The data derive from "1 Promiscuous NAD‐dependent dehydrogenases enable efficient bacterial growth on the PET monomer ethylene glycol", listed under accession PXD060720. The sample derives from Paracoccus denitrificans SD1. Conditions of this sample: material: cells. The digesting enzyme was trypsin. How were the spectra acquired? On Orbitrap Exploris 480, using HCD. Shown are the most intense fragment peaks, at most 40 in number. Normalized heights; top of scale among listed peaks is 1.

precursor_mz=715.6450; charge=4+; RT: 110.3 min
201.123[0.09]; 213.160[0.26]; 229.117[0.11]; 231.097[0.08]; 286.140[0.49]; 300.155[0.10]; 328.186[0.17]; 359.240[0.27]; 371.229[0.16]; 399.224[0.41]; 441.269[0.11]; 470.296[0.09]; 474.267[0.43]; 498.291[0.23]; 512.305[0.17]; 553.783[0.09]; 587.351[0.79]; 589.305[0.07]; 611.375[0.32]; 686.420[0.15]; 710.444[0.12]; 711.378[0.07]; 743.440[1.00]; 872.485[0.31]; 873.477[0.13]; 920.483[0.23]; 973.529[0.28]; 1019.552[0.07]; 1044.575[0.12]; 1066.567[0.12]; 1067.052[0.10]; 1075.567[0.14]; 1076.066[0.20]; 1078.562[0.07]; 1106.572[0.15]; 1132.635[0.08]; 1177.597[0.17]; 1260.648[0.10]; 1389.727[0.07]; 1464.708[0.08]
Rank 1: VADLVLVPVATSHVDLWATEGVLDLAR - high, 99%
Calculated mass: 2858.5542 Da
Intensity explained: 82%
Cleavages seen: 13 of 26
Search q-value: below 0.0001
Observed mass: 2858.551 Da
Stretches of unproven order: V1-D3, P8-W17, L25-R27
What each peak is: y7 = 743.44 | y5 = 587.35 | b3 = 286.14 | y4 = 474.27 | b4 = 399.22 | b6 = 611.38 | y8 = 872.49 | y9 = 973.53 | y3 = 359.24 | internal LV = 213.16 | b5 = 498.29 | y20^2+ M+1 = 1076.07 | internal DLV = 328.19 | a4 = 371.23 | y6 = 686.42 | y20^2+ = 1075.57 | y10 = 1044.58 | b7 = 710.44 | y20-H2O^2+ = 1066.57 | internal DLVL = 441.27 | internal DL = 229.12 | y20-NH3^2+ = 1067.05 | internal ADL = 300.16 | internal DL-CO = 201.12 | a5 = 470.30 | internal TE = 231.10 | b21-H2O^2+ = 1078.56